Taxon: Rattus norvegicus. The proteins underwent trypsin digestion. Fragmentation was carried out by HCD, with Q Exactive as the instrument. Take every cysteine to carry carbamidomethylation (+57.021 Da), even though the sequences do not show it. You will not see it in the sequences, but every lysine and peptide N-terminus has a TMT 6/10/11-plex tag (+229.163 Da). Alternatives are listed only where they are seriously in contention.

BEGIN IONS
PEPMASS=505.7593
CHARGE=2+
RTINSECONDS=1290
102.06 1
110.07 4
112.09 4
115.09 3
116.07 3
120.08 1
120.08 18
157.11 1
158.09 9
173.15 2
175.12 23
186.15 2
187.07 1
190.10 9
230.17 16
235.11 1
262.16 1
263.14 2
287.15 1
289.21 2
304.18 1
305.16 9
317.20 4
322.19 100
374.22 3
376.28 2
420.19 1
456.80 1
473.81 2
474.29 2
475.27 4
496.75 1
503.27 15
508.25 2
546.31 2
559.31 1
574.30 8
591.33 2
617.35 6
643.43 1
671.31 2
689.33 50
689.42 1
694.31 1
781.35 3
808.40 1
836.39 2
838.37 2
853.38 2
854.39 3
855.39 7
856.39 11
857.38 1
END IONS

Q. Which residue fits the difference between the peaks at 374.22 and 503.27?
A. Peak-to-peak difference 129.05; matches glutamate (E), residue mass 129.04.

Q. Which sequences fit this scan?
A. SGEADFR
ID confidence: 99%
Other candidates: -

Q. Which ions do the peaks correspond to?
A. y2+ (322.19), b5+ (689.33), y1+ (175.12), Imm-F (120.08), whole tag (230.17), b3+ (503.27), y2-NH3+ (305.16), y1-NH3+ (158.09), b4+ (574.30), b1+ (317.20), a3+ (475.27), Imm-R-NH3 (112.09), b2+ (374.22), a4+ (546.31), a1+ (289.21), b5-H2O+ (671.31), y4+ (508.25), y6+ (694.31), y1-H2O+ (157.11), parent-H2O++ (496.75), y2-H2O+ (304.18), Imm-E (102.06), GE internal (187.07), y3-NH3+ (420.19)

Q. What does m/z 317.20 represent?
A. At m/z 317.20: b1+, corresponding to the first residue (S), charge 1+.

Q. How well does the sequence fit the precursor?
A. The error is +0.9 ppm, given a calculated m/z of 505.7589.

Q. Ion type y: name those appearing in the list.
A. y1, y2, y4 and y6.

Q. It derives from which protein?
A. Fc receptor-like A (Fcrla, Q3B8P2), residues 62 to 68; the same sequence is also encoded elsewhere (other genes: 1).